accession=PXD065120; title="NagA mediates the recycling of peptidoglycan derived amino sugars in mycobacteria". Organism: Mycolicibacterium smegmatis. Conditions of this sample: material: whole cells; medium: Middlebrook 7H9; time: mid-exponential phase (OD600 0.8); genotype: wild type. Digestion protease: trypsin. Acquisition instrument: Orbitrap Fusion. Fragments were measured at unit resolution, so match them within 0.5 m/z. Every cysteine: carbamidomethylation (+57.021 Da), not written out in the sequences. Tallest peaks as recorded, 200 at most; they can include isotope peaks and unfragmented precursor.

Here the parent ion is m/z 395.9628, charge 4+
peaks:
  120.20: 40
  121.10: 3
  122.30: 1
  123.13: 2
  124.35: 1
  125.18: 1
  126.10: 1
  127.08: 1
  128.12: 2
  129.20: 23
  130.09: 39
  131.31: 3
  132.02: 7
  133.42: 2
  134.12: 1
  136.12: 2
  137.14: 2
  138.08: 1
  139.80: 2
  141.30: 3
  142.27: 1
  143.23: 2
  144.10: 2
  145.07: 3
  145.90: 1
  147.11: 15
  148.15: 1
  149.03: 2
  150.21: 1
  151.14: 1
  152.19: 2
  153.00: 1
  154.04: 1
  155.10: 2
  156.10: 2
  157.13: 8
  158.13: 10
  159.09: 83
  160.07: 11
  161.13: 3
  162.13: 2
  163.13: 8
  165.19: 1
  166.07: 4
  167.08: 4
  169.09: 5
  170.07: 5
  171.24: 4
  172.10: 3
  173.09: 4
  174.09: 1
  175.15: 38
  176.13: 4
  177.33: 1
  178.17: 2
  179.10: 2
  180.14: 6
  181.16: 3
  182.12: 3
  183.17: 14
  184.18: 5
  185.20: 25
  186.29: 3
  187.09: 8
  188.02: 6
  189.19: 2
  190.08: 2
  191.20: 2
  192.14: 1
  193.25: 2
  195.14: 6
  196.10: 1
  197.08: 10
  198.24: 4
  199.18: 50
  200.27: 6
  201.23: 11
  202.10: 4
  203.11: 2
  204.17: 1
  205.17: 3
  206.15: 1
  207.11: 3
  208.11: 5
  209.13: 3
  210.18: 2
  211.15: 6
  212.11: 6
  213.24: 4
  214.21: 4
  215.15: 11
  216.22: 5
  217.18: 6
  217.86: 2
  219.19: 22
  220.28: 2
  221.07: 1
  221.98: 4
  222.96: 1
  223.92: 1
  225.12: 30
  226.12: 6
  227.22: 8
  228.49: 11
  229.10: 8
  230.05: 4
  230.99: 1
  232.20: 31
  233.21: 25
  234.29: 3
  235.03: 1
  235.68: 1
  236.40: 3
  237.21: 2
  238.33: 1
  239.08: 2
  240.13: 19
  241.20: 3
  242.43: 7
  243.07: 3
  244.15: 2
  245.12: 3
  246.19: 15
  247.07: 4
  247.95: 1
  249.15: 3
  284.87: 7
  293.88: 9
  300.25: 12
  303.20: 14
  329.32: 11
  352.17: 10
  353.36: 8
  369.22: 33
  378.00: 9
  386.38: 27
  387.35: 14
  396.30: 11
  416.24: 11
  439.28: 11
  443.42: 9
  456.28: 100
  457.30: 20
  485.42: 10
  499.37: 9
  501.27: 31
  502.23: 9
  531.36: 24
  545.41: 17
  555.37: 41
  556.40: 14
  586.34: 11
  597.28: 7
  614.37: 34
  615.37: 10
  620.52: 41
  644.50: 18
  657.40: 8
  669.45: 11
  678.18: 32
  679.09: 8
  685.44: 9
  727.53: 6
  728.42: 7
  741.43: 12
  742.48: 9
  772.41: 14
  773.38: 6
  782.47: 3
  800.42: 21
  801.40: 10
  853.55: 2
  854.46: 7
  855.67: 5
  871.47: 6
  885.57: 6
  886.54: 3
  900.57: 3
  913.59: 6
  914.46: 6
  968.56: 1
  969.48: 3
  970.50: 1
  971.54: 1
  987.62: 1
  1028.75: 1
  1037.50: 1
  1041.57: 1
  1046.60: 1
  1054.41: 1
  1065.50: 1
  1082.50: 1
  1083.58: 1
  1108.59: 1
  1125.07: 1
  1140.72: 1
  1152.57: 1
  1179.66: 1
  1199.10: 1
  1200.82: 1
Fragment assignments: 175.15 y1+ | 232.20 y2+ | 369.22 y3+ | 185.20 y3++ | 555.37 y5+ | 741.43 y6+ | 854.46 y7+ | 969.48 y8+ | 485.42 y8++ | 620.52 y11++ | 678.18 y12++ | 227.22 b2+ | 157.13 y1-H2O+ | 158.13 y1-NH3+ | 214.21 y2-H2O+ | 215.15 y2-NH3+ | 352.17 y3-NH3+ | 199.18 a2+ | 439.28 y4-NH3+ or b5-NH3+ | 456.28 y4+ or b5+ | 159.09 imm W | 556.40 y5+ isotope | 970.50 y8+ isotope
Candidate peptides:
1. LLDGGRDLWVSHGR | confident, 99%
Chemical formula: C69H109N23O20
Error: +0.1 ppm
Matched intensity: 35%
Bonds covered: 9 of 13
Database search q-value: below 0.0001
Protein match: Sulfurtransferase (MSMEG_1809, A0QTE3)
Observed mass: 1579.822 Da
Residues whose order the peaks leave open: G4-R6, V10-S11